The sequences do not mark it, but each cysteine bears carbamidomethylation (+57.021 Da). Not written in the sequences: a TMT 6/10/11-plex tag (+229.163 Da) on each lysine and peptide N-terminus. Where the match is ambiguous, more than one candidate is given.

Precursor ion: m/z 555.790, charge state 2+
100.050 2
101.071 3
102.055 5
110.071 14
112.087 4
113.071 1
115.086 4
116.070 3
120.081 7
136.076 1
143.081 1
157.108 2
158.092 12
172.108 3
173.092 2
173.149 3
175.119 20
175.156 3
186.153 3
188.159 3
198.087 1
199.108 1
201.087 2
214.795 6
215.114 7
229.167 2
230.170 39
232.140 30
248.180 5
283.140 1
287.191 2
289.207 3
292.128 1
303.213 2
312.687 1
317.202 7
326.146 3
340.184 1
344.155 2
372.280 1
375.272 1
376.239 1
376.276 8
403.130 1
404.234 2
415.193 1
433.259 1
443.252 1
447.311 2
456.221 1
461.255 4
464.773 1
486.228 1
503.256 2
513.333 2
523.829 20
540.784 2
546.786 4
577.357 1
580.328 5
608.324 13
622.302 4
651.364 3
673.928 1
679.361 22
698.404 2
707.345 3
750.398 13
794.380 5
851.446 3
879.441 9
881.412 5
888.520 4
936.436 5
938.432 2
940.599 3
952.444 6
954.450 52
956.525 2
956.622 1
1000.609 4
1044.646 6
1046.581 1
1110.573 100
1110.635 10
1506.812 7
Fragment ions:
- y(1), 175.119
- y(2), 232.140
- y(5), 503.256
- y(7), 707.345
- y(8), 794.380
- b(1), 317.202
- b(2), 404.234
- b(3), 461.255
- b(4), 608.324
- b(5), 679.361
- b(6), 750.398
- b(7), 879.441
- y(1)-H2O, 157.108
- y(1)-NH3, 158.092
- y(2)-NH3, 215.114
- y(3)-NH3, 344.155
- y(4)-NH3, 415.193
- y(5)-NH3, 486.228
- a(1), 289.207
- a(2), 376.239
- a(3), 433.259
- a(4), 580.328
- a(5), 651.364
- a(7), 851.446
- parent-H2O(2+), 546.786
- parent, 1110.573
- int(SGF), 292.128
- immonium E, 102.055
- immonium R-NH3, 112.087
- immonium F, 120.081
- whole tag, 230.170
Sequences that fit:
* SSGFAAEGR, probability 0.99
Mods: only the fixed ones
Formula: C44[13C]4H76N13[15N]O16
Theoretical neutral mass: 1109.5668 Da
Neutral mass: 1109.565 Da

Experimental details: Sample species: Homo sapiens. Sample conditions: material: esophageal biopsy; multiplexed: Barrett's esophagus, paired adjacent normal and non-Barrett's control biopsies. The digest was prepared with trypsin. MS used: Q Exactive HF-X. Fragments with a clear isotope pattern were recalculated as singly charged ions.